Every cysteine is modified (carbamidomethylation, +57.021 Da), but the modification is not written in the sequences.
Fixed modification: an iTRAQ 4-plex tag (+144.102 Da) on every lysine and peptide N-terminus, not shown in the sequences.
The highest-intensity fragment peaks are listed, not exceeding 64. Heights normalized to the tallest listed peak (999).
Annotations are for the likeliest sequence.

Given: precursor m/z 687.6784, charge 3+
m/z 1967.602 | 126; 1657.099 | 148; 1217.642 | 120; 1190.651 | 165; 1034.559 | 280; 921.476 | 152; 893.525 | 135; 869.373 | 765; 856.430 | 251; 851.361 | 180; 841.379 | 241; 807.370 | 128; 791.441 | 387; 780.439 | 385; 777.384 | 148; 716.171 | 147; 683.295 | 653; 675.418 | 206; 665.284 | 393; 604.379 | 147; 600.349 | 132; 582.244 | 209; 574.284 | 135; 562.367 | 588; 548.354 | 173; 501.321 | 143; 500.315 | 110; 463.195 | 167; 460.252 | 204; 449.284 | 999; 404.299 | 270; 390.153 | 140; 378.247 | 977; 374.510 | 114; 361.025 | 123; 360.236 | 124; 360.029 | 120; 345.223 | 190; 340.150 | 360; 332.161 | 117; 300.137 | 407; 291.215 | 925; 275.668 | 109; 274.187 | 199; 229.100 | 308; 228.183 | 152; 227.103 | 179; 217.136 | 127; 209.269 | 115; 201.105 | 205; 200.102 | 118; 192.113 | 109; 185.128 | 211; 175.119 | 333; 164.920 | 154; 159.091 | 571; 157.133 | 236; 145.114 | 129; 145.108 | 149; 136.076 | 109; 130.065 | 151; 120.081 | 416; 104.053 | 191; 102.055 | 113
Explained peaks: 291.215 -> y1, 378.247 -> y2, 449.284 -> y3, 562.367 -> y4, 780.439 -> y6, 893.525 -> y7, 582.244 -> b3, 683.295 -> b4, 869.373 -> b5, 274.187 -> y1-NH3, 360.236 -> y2-H2O, 665.284 -> b4-H2O, 851.361 -> b5-H2O, 841.379 -> a5, 157.133 -> int AI-CO, 185.128 -> int AI, 201.105 -> int PM-CO, 229.100 -> int PM, 300.137 -> int PMA, 332.161 -> int ISM, 104.053 -> immonium M, 136.076 -> immonium Y, 159.091 -> immonium W, 145.108 -> tag ion
Peptide call: YCNTWPMAISMLASK
Chance of being right: 99%
Next best: none close
Elemental formula: C86[13C]6H145N21[15N]2O24S3
Matched intensity: 57%
Cleavages seen: 9 of 14
From protein: Sorbitol dehydrogenase (Sord, Q64442)
Species: Mus musculus
Order not fixed by the main ion series: Y1-N3, P6-A8, S10-M11

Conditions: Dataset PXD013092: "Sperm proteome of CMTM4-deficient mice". The analysed material came from Mus musculus. Sample details: material: sperm; itraq mix: Cmtm4 knockout and wild type. Digestion enzyme: trypsin. The mass spectrometer used for acquisition was Q Exactive.